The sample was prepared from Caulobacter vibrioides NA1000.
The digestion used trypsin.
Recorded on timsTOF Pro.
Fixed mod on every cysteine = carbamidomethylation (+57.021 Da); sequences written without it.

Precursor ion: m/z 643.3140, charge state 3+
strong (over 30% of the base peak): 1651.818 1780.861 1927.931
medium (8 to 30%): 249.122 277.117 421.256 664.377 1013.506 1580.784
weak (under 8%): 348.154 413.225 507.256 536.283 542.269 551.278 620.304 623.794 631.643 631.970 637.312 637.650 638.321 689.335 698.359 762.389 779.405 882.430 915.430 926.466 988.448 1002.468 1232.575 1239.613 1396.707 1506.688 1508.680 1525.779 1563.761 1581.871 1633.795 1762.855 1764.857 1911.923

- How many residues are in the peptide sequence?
  16 residues in total.

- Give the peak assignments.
    249.12 a2
  277.12 b2
  348.15 b3
  413.23 int. AGQR
  421.26 y3
  507.26 y8(2+)
  536.28 y4
  551.28 y14(3+)
  620.30 y10(2+)
  637.31 precursor-18(3+)
  664.38 y5
  689.34 b6
  698.36 y11(2+)
  762.39 y12(2+)
  779.41 y6
  882.43 y15-17(2+)
  915.43 b8
  926.47 y7
  1002.47 b9
  1013.51 y8
  1239.61 y10
  1563.76 y13-17
  1580.78 y13
  1633.80 y14-18
  1651.82 y14
  1762.86 y15-18
  1780.86 y15
  1927.93 precursor

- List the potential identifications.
  FEAGQRPESFDKDFVR [almost certain]